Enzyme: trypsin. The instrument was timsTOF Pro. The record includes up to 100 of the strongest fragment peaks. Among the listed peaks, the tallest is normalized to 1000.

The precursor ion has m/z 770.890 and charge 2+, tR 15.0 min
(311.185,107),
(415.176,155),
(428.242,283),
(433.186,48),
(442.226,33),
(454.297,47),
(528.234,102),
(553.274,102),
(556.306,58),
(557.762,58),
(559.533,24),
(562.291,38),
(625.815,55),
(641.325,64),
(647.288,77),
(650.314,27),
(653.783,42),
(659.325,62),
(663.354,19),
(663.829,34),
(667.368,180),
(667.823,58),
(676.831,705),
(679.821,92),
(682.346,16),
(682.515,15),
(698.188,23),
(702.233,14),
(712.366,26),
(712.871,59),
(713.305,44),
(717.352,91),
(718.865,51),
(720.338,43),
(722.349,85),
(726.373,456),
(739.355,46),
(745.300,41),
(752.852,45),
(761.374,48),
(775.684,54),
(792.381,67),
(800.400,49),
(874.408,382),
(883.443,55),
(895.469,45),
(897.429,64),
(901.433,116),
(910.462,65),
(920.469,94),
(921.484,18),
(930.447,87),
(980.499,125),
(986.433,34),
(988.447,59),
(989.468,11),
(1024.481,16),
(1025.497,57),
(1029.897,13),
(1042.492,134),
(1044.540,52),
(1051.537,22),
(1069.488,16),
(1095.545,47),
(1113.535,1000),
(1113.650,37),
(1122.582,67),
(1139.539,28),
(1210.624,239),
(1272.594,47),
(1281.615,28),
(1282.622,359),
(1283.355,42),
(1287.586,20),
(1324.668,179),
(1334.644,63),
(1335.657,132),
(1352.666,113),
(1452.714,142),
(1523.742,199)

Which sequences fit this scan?
TETTKPSEPAAPAAVA, near certain

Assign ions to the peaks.
  415.176 b4-H2O
  428.242 y5
  433.186 b4
  442.226 internal KPSE
  641.325 b13++
  667.368 y8
  667.823 b14-H2O++
  676.831 b14++
  717.352 b15-H2O++
  726.373 b15++
  874.408 b8
  883.443 y10
  980.499 y11
  1024.481 b10-H2O
  1042.492 b10
  1095.545 b11-H2O
  1113.535 b11
  1281.615 b13
  1324.668 a14
  1334.644 b14-H2O
  1335.657 b14-NH3
  1352.666 b14